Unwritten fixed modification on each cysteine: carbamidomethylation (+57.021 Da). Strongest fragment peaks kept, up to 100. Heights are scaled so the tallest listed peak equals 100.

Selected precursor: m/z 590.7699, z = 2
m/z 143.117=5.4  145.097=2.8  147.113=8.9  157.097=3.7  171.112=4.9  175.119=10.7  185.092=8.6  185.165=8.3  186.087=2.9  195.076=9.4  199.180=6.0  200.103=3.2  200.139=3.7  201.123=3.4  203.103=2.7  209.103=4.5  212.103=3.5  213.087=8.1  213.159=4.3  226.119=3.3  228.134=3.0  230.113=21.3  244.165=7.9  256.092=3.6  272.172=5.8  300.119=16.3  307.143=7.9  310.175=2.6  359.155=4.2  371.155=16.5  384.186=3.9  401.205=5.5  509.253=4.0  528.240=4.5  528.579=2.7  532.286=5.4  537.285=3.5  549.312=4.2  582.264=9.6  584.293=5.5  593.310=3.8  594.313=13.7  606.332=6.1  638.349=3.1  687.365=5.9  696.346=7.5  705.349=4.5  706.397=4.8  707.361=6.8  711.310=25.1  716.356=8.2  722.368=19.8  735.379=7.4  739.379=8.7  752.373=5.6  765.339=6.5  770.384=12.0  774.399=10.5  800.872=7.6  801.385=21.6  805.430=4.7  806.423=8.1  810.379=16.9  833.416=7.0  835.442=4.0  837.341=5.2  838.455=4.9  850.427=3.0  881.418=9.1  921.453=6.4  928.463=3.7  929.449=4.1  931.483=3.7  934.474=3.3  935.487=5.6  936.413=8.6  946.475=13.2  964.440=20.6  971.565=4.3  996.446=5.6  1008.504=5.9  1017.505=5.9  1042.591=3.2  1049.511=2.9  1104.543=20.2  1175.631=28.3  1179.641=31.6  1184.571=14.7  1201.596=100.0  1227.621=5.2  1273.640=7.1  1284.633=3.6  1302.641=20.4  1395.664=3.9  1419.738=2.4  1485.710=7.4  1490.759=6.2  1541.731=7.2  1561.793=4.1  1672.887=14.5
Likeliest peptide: [+26.0157]-TGDAVEFQCK
Chance of being right: 40%
Precursor neutral mass: 1179.525 Da
Fragment annotation:
ion	m/z
y5	711.310
y6	810.379
b4	371.155
b3	300.119
y4	582.264
y7	881.418
y1	147.113
b2	185.092
y2	307.143
y8	996.446
a2	157.097

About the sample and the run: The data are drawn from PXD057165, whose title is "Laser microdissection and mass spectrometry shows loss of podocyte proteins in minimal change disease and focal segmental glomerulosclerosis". The sample derives from Homo sapiens. Sample details: material: kidney glomeruli (laser-microdissected, FFPE biopsy); clinical group: membranous nephropathy. Peptides were produced with trypsin as the protease. Measurements were performed with Q Exactive as the instrument.